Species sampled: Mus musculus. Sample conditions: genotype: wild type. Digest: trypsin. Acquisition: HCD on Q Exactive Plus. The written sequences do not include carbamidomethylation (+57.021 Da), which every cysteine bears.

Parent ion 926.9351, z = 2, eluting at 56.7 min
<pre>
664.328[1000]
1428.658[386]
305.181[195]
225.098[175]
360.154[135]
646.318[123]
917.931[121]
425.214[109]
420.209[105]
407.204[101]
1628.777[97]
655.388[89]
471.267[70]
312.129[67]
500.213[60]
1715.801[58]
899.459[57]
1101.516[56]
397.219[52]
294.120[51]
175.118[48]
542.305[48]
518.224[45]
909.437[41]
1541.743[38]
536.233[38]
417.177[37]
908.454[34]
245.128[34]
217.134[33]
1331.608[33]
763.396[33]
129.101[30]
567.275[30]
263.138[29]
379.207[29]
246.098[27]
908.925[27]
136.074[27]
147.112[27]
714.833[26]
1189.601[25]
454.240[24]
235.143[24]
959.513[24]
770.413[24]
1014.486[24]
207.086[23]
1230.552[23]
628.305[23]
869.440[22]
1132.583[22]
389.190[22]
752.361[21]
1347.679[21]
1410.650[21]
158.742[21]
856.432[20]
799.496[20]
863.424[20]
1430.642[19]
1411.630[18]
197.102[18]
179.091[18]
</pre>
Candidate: HSSLPTESDEDIAPAQR (confidence 99%)
Molecular formula: C76H121N23O31; Calculated mass: 1851.8599 Da; Error: -2.3 ppm; Explained intensity: 44%; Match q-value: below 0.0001; From protein: AP-3 complex subunit delta-1 (Ap3d1, O54774); Order not shown by the fragments: P14-Q16
Ion assignments: 175.118 y_1 | 197.102 a_2 | 207.086 b_2-H2O | 225.098 b_2 | 294.120 b_3-H2O | 312.129 b_3 | 397.219 a_4 | 407.204 b_4-H2O | 425.214 b_4 | 454.240 y_4-NH3 | 471.267 y_4 | 542.305 y_5 | 655.388 y_6 | 714.833 y_13(2+) | 752.361 b_7 | 770.413 y_7 | 899.459 y_8 | 917.931 precursor-H2O(2+) | 1014.486 y_9 | 1101.516 y_10 | 1230.552 y_11 | 1331.608 y_12 | 1410.650 y_13-H2O | 1411.630 y_13-NH3 | 1428.658 y_13 | 1541.743 y_14 | 1628.777 y_15 | 1715.801 y_16